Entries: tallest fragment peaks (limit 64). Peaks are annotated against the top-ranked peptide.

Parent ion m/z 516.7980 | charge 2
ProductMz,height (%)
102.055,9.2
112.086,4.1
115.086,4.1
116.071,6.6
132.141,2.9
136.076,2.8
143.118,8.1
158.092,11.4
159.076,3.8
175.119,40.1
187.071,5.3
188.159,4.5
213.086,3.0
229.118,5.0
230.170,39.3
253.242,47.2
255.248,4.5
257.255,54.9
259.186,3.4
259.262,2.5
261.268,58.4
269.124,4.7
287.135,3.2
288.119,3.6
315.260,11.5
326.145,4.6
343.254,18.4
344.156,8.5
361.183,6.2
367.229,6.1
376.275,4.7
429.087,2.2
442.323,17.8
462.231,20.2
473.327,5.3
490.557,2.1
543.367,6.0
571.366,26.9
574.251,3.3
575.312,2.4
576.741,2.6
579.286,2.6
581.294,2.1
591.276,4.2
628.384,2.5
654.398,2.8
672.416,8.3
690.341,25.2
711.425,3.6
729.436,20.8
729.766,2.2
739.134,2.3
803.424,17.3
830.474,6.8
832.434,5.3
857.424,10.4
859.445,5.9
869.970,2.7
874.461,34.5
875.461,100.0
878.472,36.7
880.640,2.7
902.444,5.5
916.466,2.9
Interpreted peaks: 175.12 y1 +R; 361.18 y3 +GE; 462.23 y4 +T; 591.28 y5 +E; 690.34 y6 +V; 343.25 b1 +[+229.1629]-L; 442.32 b2 +V; 571.37 b3 +E; 672.42 b4 +T; 729.44 b5 +G; 158.09 y1-NH3; 287.14 y2-NH3; 344.16 y3-NH3; 574.25 y5-NH3; 654.40 b4-H2O; 711.43 b5-H2O; 315.26 a1; 543.37 a3; 288.12 internal-ETG; 102.06 Imm-E; 112.09 Imm-R-NH3; 230.17 tag ion
Leading candidate: [+229.1629]-LVETGER, 99%
PTMs: a TMT 6/10/11-plex tag on the N-terminus
Molecular formula: C41[13C]4H78N11[15N]O15
Precursor mass error: +0.0 ppm
Explained intensity: 37%
Cleavages seen: 6 of 6
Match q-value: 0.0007
Source protein: Transcription and mRNA export factor ENY2 (MGAL_10B004158, A0A8B6C6N7)
Organism: Mytilus galloprovincialis
Measured neutral mass: 1031.581 Da
Residues the ladder does not order: none

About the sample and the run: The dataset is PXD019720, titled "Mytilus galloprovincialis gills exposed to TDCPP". The sample derives from Mytilus galloprovincialis. The sample: run type: fraction series; material: gills; mixed conditions: control, solvent control (acetone) and TDCPP 10 µg/L at 7 and 28 days; extract: high pH reversed-phase peptide fraction; fraction: fraction 1. Protease: trypsin. Instrument | LTQ Orbitrap Elite.